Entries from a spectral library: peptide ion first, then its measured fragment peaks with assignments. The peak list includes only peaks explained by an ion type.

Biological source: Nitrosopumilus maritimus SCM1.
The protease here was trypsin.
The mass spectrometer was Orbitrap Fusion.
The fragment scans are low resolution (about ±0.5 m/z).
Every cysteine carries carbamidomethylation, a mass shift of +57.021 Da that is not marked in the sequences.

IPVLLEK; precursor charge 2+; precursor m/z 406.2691
(129.19 : 42) = y1-H2O+
(147.19 : 22) = y1+
(183.21 : 24) = a2+
(211.19 : 13) = b2+
(258.21 : 17) = y2-H2O+
(276.28 : 21) = y2+
(310.31 : 41) = b3+
(349.81 : 100) = y6++
(371.21 : 5) = y3-H2O+
(389.27 : 38) = y3+
(390.25 : 7) = y3+ iso1
(395.33 : 10) = a4+
(423.33 : 17) = b4+
(424.27 : 6) = b4+ iso1
(502.39 : 76) = y4+
(503.40 : 15) = y4+ iso1
(601.45 : 44) = y5+
(602.44 : 14) = y5+ iso1
(698.50 : 67) = y6+
(699.53 : 28) = y6+ iso1
Confidence: 0.99

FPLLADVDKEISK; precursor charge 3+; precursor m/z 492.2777
(129.15 : 28) = y1-H2O+
(147.11 : 20) = y1+
(217.16 : 21) = a2+ or y2-NH3+
(227.18 : 16) = b2-H2O+
(234.20 : 22) = y2+
(245.17 : 18) = b2+
(347.30 : 7) = y3+
(358.23 : 9) = b3+
(409.80 : 20) = y7++
(443.33 : 100) = y12+++ or a4+
(467.28 : 10) = y8++
(476.33 : 16) = y4+
(502.82 : 27) = y9++
(559.37 : 45) = y10++
(604.45 : 14) = y5+
(615.91 : 48) = y11++
(657.32 : 7) = b6+
(664.43 : 36) = y12++
(719.44 : 21) = y6+
(818.54 : 9) = y7+
(933.51 : 20) = y8+
(934.52 : 9) = y8+ iso1
(1004.60 : 34) = y9+
(1005.59 : 22) = y9+ iso1
(1117.65 : 20) = y10+
(1118.64 : 10) = y10+ iso1
Confidence: 0.99

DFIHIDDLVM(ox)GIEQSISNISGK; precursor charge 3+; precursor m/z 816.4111
(204.15 : 25) = y2+
(235.09 : 15) = a2+
(291.18 : 46) = y3+
(404.33 : 13) = y4+
(513.29 : 27) = b4+
(518.30 : 27) = y5+
(598.41 : 13) = a5+
(605.38 : 64) = y6+
(626.36 : 26) = b5+
(636.84 : 25) = b11++
(718.44 : 35) = y7+
(719.50 : 20) = y7+ iso1
(805.49 : 67) = y8+
(806.48 : 27) = y8+ iso1
(856.45 : 45) = b7+
(857.43 : 26) = b7+ iso1
(916.51 : 28) = y9-NH3+
(917.48 : 18) = y9-NH3+ iso1
(933.54 : 45) = y9+
(934.54 : 20) = y9+ iso1
(941.54 : 14) = a8+
(969.51 : 100) = b8+
(970.50 : 58) = b8+ iso1
(1044.58 : 21) = y10-H2O+
(1062.61 : 85) = y10+
(1063.56 : 63) = y10+ iso1
(1068.59 : 96) = b9+
(1069.57 : 64) = b9+ iso1
(1215.62 : 34) = b10+
(1216.56 : 20) = b10+ iso1
(1232.72 : 33) = y12+
(1233.61 : 16) = y12+ iso1
(1272.61 : 57) = b11+
(1273.65 : 34) = b11+ iso1
(1385.68 : 26) = b12+
(1386.68 : 15) = b12+ iso1
Confidence: 0.99

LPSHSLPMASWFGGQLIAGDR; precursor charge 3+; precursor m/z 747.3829
(159.12 : 45) = imm(W)
(175.12 : 12) = y1+
(183.14 : 19) = a2+
(211.16 : 14) = b2+
(418.28 : 26) = y4+
(531.40 : 26) = y5+
(626.45 : 100) = y6-H2O+
(635.49 : 18) = b6+
(644.42 : 14) = y6+
(829.46 : 16) = y8+
(869.47 : 11) = y9-NH3+
(886.55 : 94) = y9+
(887.54 : 33) = y9+ iso1
(934.48 : 12) = b9+
(1003.54 : 23) = b10-H2O+
(1016.54 : 14) = y10-NH3+
(1017.53 : 11) = y10-NH3+ iso1
(1021.53 : 29) = b10+
(1022.61 : 12) = b10+ iso1
(1024.55 : 10) = b20-H2O++
(1033.62 : 39) = y10+ or b20++
(1189.66 : 9) = b11-H2O+
(1207.63 : 12) = b11+
(1208.61 : 10) = b11+ iso1
Confidence: 0.99

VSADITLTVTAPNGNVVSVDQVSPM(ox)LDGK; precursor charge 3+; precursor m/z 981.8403
(187.17 : 26) = b2+
(204.15 : 25) = y2+
(319.20 : 26) = y3+
(373.20 : 28) = b4+
(486.28 : 21) = b5+
(553.31 : 28) = y10++
(569.34 : 28) = b6-H2O+
(587.41 : 23) = b6+
(676.41 : 55) = y6+
(700.47 : 26) = b7+
(763.42 : 100) = y7+
(764.37 : 22) = y7+ iso1
(783.51 : 35) = b8-H2O+
(801.42 : 22) = b8+
(862.49 : 22) = y8+
(882.51 : 34) = b9-H2O+
(900.54 : 30) = b9+
(919.98 : 21) = b19++
(936.54 : 30) = y18++
(971.99 : 23) = y19++
(1105.60 : 54) = y10+
(1291.65 : 62) = y12+
(1292.67 : 23) = y12+ iso1
(1361.81 : 23) = b27-H2O++
(1390.76 : 55) = y13+
Confidence: 0.99